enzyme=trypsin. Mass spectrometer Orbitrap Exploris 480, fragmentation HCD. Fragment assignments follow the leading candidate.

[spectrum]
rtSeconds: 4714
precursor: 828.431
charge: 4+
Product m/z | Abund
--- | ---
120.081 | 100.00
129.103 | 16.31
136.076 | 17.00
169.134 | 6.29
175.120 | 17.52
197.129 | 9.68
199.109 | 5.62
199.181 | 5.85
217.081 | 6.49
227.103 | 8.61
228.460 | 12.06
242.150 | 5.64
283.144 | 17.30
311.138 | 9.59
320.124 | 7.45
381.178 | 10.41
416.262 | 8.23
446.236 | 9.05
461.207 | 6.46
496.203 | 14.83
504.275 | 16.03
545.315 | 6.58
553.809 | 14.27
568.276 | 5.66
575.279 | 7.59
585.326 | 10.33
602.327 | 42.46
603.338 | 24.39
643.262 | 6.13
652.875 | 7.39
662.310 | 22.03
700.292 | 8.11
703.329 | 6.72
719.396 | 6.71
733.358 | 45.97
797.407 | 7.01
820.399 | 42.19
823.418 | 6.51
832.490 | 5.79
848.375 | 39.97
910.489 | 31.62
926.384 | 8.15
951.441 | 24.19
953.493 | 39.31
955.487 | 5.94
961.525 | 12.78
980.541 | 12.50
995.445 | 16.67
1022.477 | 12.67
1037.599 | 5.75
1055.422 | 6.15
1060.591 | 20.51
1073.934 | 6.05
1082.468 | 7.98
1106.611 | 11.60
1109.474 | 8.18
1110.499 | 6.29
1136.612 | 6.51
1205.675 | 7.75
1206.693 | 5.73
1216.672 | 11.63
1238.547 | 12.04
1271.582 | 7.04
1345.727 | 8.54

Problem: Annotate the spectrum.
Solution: 602.327 [y5], 820.399 [y7], 910.489 [b8], 603.338 [b11++], 951.441 [y8], 175.120 [y1], 504.275 [b9++], 553.809 [b10++], 1022.477 [y9], 980.541 [b18++], 1238.547 [y11], 1106.611 [b10], 585.326 [b5], 416.262 [y3], 1205.675 [b11], 652.875 [b12++], 797.407 [b7], 1136.612 [b21-NH3++], 199.181 [a2]

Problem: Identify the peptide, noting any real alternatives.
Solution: LLDKDPDLPVVVVANKQDLSEAMSMGELQR (prob. 99%)

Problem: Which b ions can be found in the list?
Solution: b5, b7, b8, b9, b10, b11, b12 and b18.